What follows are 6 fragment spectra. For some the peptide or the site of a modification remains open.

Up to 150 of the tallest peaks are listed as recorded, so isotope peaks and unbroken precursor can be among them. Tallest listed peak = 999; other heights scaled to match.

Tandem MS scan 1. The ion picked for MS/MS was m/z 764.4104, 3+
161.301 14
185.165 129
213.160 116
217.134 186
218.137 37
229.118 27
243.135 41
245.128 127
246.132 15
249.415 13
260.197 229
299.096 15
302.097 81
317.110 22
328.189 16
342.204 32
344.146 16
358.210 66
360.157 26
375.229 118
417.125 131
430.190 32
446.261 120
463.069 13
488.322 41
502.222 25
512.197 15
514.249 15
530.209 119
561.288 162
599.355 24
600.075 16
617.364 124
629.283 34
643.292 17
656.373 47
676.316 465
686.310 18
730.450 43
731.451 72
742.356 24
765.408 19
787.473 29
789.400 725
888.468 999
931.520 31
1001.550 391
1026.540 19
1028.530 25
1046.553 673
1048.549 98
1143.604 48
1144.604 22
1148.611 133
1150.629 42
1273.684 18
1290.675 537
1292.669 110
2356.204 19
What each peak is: y2+ +LK (260.197), y4+ +AD (446.261), y5+ +D (561.288), y6+ +D (676.316), y7+ +L (789.400), y8+ +V (888.468), y9+ +I (1001.550), y10+ +F (1148.611), b4+ (488.322), b5+ +E (617.364), b6+ +L (730.450), b7+ +G (787.473), b9+ +GS (931.520), b10+ +D (1046.553), b11+ +P (1143.604), b12+ +F (1290.675), b3-NH3+ (358.210), b5-H2O+ (599.355), internal-VL-CO (185.165), internal-VL (213.160), internal-PF-CO (217.134), internal-LD (229.118), internal-LE (243.135), internal-PF (245.128), internal-DDA (302.097), internal-GGSD (317.110), internal-VLD (328.189), internal-VLE (342.204), internal-LDD (344.146), internal-DPF (360.157), internal-DDAD (417.125), internal-PF-CO isotope (218.137), internal-PF isotope (246.132), b11+ isotope (1144.604)
Top hit: KFVLELGGSDPFIVLDDADLK - 0.99
Backbone bonds with an ion: 14 of 20 | Protein's organism: Nitrososphaera viennensis

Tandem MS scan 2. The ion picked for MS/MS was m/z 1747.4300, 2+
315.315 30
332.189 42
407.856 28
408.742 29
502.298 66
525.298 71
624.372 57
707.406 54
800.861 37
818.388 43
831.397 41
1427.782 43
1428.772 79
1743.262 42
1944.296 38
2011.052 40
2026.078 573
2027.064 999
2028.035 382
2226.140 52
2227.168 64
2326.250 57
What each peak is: y3+ +GQK (332.189), y5+ +AV (502.298), y14+ (1427.782), y21+ (2026.078), y23+ +TV (2226.140)
Top hit: ITNTGSAPATGVVVTVPGSSGVNPTTQQASLVAVGQK - 0.60

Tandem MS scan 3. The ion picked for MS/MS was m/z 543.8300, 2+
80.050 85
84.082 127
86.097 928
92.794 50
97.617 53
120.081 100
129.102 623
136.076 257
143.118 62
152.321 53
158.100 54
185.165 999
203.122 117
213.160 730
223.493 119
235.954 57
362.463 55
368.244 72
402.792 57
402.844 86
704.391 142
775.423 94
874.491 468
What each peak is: y8+ (704.391), y9+ +A (775.423), y10+ +V (874.491), b2+ +IV (213.160), y1-H2O+ (129.102), a2+ (185.165), immonium K-NH3 (84.082), immonium L/I (86.097)
Top hit: IVVAGVTSGVGK - 0.90
Backbone bonds with an ion: 3 of 11 | Protein's organism: Nitrososphaera viennensis

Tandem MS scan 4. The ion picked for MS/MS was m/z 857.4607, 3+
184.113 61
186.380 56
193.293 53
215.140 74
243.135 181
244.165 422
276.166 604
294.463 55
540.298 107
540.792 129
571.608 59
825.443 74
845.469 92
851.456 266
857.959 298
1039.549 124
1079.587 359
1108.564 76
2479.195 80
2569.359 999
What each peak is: y2+ +TR (276.166), y7+ (845.469), y9+ +PH (1079.587), y9++ (540.298), y19++ (1039.549), b2+ +EI (243.135), a2+ (215.140), precursor-H2O+++ (851.456)
Top hit: EILHTAGRVEVGQTPHEVLVETR - 0.60

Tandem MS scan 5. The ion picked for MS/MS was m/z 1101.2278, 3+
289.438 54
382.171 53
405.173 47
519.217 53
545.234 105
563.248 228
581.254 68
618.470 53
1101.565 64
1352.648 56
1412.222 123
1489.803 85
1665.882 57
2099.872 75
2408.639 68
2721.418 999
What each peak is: y13+ (1489.803), y24+ (2721.418), b6+ (581.254), b6-H2O+ (563.248)
Top hit: GTGTYTPEFNVNSTIMVVVKDSMVDKVIEK - 0.60

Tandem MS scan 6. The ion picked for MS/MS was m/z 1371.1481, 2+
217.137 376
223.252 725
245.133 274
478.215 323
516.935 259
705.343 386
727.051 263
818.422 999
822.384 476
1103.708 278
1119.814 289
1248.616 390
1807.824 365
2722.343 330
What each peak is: y4+ (478.215), y6+ +NL (705.343), y7+ +L (818.422), y11+ (1248.616), b2+ +MI (245.133), b7+ (822.384), a2+ (217.137)
Top hit: MIVDSEFLSQDEVAEMVLNLSDEK - 0.90
Backbone bonds with an ion: 6 of 23 | Protein's organism: Nitrososphaera viennensis

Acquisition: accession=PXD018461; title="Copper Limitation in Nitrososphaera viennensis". organism=Nitrososphaera viennensis EN76. enzyme=trypsin. Measured on Q Exactive Plus. Note that fragments of known charge are reported as if singly charged.